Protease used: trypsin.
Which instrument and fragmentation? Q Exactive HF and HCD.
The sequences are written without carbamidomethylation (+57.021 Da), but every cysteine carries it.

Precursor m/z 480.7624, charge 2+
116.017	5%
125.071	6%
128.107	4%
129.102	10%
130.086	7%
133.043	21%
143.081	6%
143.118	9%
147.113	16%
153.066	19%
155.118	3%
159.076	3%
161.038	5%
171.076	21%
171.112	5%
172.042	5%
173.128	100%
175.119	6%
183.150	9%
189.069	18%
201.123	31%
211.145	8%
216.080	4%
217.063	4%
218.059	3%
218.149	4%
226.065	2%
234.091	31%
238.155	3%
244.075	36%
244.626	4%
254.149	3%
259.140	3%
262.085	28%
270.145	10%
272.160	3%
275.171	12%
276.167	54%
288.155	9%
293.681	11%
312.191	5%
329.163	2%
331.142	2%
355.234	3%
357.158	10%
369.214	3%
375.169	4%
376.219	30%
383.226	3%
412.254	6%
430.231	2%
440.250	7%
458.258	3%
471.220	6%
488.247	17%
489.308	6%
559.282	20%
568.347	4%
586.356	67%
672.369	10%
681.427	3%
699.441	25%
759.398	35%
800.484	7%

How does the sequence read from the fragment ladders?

A precursor at m/z 480.7624 with charge 2+ means a neutral mass of 959.510 Da.

y ladder, read from the C-terminal end, beginning with water plus a proton (19.018):
y1 147.113: +128.095 = K
y2 218.149: +71.036 = A
y3 275.171: +57.022 = G
y4 376.219: +101.048 = T
y5 489.308: +113.089 = L/I
y6 586.356: +97.048 = P
y7 699.441: +113.085 = L/I
y8 800.484: +101.043 = T
Last y -> MH+ (whole peptide): 160.03 = C(+57.02)

b ions, from the N-terminus, starting at a proton (1.007):
b2 262.085: +261.078 = tentatively C(+57.02) + T, or M(+15.99) + N, order unknown
b3 375.169: +113.084 = L/I

The peptide that matches is CTLPLTGAK, with a calculated mass of 959.511 Da. The mass differences alone cannot distinguish L from I.

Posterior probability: 99%
What each peak is: 129.102 (y1-H2O), 130.086 (y1-NH3), 133.043 (a1), 147.113 (y1), 159.076 (internal TG), 183.150 (internal LP-CO), 201.123 (y2-NH3), 211.145 (internal LP), 218.149 (y2), 234.091 (a2), 244.075 (b2-H2O), 254.149 (internal LTG-H2O), 262.085 (b2), 272.160 (internal LTG), 275.171 (y3), 293.681 (y6++), 312.191 (internal TLP), 357.158 (b3-H2O), 369.214 (internal PLTG), 375.169 (b3), 376.219 (y4), 440.250 (internal PLTGA), 489.308 (y5), 568.347 (y6-H2O), 586.356 (y6), 681.427 (y7-H2O), 699.441 (y7), 800.484 (y8)